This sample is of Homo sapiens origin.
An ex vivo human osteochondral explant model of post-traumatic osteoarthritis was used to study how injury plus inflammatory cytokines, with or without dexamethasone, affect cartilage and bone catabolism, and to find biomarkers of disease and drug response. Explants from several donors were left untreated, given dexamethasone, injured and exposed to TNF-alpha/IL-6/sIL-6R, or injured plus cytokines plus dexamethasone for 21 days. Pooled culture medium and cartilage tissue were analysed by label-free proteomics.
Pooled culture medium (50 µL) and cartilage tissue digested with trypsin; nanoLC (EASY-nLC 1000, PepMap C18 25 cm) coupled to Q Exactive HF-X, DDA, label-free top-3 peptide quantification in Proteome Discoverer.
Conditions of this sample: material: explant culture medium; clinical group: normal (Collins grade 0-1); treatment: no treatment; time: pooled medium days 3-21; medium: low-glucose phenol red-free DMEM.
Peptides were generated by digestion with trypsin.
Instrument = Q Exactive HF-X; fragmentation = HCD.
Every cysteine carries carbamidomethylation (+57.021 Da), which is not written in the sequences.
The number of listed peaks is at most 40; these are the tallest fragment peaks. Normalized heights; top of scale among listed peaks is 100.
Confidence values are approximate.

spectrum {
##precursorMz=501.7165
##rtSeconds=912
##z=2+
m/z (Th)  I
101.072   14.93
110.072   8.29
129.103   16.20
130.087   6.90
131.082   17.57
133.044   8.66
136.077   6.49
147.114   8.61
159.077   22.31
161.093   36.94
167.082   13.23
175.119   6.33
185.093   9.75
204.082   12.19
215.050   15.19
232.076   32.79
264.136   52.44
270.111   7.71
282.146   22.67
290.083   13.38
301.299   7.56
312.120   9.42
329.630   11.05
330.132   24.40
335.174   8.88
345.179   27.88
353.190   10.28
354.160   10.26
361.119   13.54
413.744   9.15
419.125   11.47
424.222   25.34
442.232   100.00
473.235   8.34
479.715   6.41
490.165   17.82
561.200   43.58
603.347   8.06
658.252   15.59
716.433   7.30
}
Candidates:
  ACEEAPPSAA [99%]
Error: +6.0 ppm; Share of listed intensity explained: 75%; Bond coverage: 6 of 9; Protein match: Cartilage intermediate layer protein 1 (CILP, O75339); Residues: 901-910; Protein's organism: Homo sapiens; Observed mass: 1001.418 Da; Order taken from the database: A1-C2, P7-S8
Matched peaks: internal-SA-CO (131.08) | imm C(cam) (133.04) | internal-SA (159.08) | y2+ (161.09) | internal-PS-H2O (167.08) | internal-PS (185.09) | a2+ (204.08) | b2+ (232.08) | internal-PPS-H2O (264.14) | internal-PPS (282.15) | internal-CE (290.08) | internal-EEA-H2O (312.12) | internal-EEA (330.13) | y4+ (345.18) | b3+ (361.12) | internal-CEE (419.13) | y5-H2O+ (424.22) | y5+ (442.23) | b4+ (490.17) | b5+ (561.20) | b6+ (658.25)